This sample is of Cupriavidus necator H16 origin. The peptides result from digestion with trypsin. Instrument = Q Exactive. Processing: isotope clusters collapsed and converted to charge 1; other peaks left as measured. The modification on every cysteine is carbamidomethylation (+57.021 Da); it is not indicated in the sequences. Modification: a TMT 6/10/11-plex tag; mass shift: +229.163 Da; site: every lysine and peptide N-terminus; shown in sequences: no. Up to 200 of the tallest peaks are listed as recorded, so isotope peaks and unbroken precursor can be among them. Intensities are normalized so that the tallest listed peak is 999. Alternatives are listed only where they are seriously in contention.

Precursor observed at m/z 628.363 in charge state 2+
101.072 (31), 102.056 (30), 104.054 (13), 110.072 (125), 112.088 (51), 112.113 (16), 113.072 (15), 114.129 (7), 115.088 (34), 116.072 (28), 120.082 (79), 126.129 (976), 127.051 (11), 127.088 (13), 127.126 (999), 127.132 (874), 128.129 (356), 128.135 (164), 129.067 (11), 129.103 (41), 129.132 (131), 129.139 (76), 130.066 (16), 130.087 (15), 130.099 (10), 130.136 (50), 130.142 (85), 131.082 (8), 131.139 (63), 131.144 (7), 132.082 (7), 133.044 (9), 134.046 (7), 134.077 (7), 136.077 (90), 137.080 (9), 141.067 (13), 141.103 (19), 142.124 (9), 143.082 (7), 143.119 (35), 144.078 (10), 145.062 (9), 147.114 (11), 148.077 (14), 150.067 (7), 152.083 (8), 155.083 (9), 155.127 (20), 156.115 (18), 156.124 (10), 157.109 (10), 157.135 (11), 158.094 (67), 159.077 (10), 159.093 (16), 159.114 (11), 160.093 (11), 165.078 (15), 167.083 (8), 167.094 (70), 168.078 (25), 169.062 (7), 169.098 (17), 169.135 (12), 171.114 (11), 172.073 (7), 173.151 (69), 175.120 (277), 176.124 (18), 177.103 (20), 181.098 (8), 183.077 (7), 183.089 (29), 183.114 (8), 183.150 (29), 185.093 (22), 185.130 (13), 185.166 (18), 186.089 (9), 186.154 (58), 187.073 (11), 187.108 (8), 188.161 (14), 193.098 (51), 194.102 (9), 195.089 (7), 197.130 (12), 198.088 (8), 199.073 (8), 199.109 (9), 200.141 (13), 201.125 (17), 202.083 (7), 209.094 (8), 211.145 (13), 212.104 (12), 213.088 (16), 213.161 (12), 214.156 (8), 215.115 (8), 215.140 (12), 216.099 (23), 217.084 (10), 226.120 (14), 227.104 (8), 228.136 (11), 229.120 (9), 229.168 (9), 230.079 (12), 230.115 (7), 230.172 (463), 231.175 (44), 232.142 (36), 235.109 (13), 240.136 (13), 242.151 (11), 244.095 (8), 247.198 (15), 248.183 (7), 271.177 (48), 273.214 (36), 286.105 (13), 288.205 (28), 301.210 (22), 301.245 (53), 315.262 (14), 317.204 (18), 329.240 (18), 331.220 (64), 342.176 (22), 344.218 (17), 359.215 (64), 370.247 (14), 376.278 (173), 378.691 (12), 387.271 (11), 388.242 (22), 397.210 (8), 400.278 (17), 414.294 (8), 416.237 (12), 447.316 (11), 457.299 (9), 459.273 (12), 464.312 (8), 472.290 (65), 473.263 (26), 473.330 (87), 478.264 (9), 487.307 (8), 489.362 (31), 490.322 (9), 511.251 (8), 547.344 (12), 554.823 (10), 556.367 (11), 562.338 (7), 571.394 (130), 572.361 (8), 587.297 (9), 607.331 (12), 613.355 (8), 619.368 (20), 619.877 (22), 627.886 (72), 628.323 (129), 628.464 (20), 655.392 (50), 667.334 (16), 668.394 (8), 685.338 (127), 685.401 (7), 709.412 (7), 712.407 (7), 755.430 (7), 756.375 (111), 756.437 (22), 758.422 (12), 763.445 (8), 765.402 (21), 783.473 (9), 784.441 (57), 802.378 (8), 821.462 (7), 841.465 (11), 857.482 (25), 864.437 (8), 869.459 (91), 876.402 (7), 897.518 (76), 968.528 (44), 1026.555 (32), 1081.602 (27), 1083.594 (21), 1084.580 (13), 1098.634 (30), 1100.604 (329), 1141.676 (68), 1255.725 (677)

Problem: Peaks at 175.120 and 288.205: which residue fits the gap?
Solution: Delta = 113.085; match: leucine or isoleucine (L/I) (residue mass 113.084).

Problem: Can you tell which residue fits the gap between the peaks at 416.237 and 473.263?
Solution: Observed 57.026, residue mass 57.021, matched to glycine (G).

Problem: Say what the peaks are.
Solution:
175.12	y1 +R
288.21	y2 +L
387.27	y3 +V
571.39	y5 +AI
783.47	y7 +PD
897.52	y9 +GG
359.22	b1 +E
416.24	b2 +G
473.26	b3 +G
685.34	b5 +PD
756.38	b6 +A
869.46	b7 +I
968.53	b8 +V
157.11	y1-H2O
158.09	y1-NH3
271.18	y2-NH3
370.25	y3-NH3
667.33	b5-H2O
331.22	a1
388.24	a2
841.47	a7
1255.73	prec
212.10	GGP internal
397.21	PDAI internal
102.06	imm. E
112.09	imm. R-NH3
230.17	intact tag
126.13	reporter
127.13	reporter
127.13	reporter
128.13	reporter
128.14	reporter
129.13	reporter
129.14	reporter
130.14	reporter
130.14	reporter
131.14	reporter
131.14	reporter
176.12	y1 isotope
231.18	intact tag isotope

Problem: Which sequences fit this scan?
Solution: EGGPDAIVLR
Match confidence: 0.99

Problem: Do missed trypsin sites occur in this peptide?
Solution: It has none.

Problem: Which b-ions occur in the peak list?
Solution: b1, b2, b3, b5, b6, b7 and b8.